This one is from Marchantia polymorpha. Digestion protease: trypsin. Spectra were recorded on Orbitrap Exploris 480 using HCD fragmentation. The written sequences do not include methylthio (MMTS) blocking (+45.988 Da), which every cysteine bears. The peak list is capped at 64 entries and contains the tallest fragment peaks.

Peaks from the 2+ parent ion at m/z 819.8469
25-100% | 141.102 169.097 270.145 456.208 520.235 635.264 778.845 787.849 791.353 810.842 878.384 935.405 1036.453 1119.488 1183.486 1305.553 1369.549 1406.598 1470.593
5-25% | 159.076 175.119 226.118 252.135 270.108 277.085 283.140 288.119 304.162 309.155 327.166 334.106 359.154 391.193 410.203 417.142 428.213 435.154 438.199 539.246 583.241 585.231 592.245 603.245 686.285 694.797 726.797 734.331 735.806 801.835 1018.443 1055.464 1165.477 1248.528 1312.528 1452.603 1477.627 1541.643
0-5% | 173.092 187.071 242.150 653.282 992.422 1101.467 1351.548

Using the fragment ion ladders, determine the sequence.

Neutral precursor mass: 1637.679 Da, from m/z 819.8469 at charge 2+.

y series, C-terminal end first, starting from the mass of water plus a proton (19.018):
y1 175.119: +156.101 = R
y2 304.162: +129.043 = E
y3 391.193: +87.031 = S
y4 520.235: +129.042 = E
y5 635.264: +115.029 = D
y6 734.331: +99.067 = V
y7 791.353: +57.022 = G
y8 878.384: +87.031 = S
y9 935.405: +57.021 = G
y10 1036.453: +101.048 = T
y11 1183.486: +147.033 = M(+15.99)
y12 1312.528: +129.042 = E
y13 1369.549: +57.021 = G
y14 1470.593: +101.044 = T
y15 1541.643: +71.050 = A
Mass difference, last y ion to MH+: 97.04 = P

b fragments, read from the N-terminus, starting with one proton (1.007):
b2 169.097: +168.090 = perhaps A + P (order unknown)
b3 270.145: +101.048 = T
b4 327.166: +57.021 = G
b5 456.208: +129.042 = E
b6 603.245: +147.037 = M(+15.99)

The peptide in the match is PATGEM[+15.9949]TGSGVDESER, at 1637.684 Da by calculation.

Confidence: confident
Annotation: 175.119 [y1], 304.162 [y2], 391.193 [y3], 520.235 [y4], 635.264 [y5], 734.331 [y6], 791.353 [y7], 878.384 [y8], 935.405 [y9], 1036.453 [y10], 1183.486 [y11], 592.245 [y11^2+], 1312.528 [y12], 1369.549 [y13], 1470.593 [y14], 735.806 [y14^2+], 1541.643 [y15], 169.097 [b2], 270.145 [b3], 327.166 [b4], 456.208 [b5], 603.245 [b6], 1018.443 [y10-H2O], 1119.488 [y11-CH4SO], 1165.477 [y11-H2O], 583.241 [y11-H2O^2+], 1248.528 [y12-CH4SO], 1305.553 [y13-CH4SO], 1351.548 [y13-H2O], 1406.598 [y14-CH4SO], 726.797 [y14-H2O^2+], 252.135 [b3-H2O], 309.155 [b4-H2O], 438.199 [b5-H2O], 539.246 [b6-CH4SO], 585.231 [b6-H2O], 686.285 [b7-H2O], 1055.464 [b12-CH4SO], 141.102 [a2], 242.150 [a3], 428.213 [a5], 787.849 [parent-CH4SO^2+], 810.842 [parent-H2O^2+], 159.076 [TG internal], 173.092 [AT internal], 187.071 [GE internal], 270.108 [TGE-H2O internal], 277.085 [EM[+15.9949] internal], 288.119 [TGE internal], 334.106 [GEM[+15.9949] internal], 359.154 [ATGE internal], 435.154 [TGEM[+15.9949] internal]